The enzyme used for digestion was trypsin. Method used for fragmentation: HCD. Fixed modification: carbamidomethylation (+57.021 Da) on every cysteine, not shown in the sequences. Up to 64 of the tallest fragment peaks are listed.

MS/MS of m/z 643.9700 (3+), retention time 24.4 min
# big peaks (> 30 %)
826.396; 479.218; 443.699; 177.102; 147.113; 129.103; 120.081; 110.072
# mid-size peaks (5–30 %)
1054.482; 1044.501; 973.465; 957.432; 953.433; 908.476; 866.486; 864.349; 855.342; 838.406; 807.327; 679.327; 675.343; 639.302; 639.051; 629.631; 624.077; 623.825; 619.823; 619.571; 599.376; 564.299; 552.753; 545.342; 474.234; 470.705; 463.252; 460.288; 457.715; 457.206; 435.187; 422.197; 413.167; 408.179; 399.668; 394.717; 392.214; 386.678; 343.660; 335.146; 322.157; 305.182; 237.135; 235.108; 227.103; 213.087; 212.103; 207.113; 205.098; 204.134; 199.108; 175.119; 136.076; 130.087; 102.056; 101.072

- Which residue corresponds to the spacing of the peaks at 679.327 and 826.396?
  Between the peaks lies a gap of 147.069, matching phenylalanine (F), for which the residue mass is 147.068.

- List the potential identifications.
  {"[Carbamyl]-HRHPDEAAFFDTASTGK": 0.99}

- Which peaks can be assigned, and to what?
  120.081: imm(F)
129.103: y_1-H2O
110.072: imm(H)
826.396: y_8
443.699: b_7(2+)
147.113: y_1
479.218: b_8(2+)
130.087: y_1-NH3
679.327: y_7
435.187: b_7-NH3(2+)
973.465: y_9
408.179: b_6(2+)
335.146: b_5-NH3(2+)
470.705: b_8-NH3(2+)
564.299: y_6
474.234: b_3
204.134: y_2
343.660: b_5(2+)
102.056: imm(E)
392.214: y_4
399.668: b_6-NH3(2+)
1044.501: y_10
305.182: y_3
457.206: b_3-NH3
213.087: internal PD
957.432: b_8
463.252: y_5
552.753: b_9(2+)
413.167: internal PDEA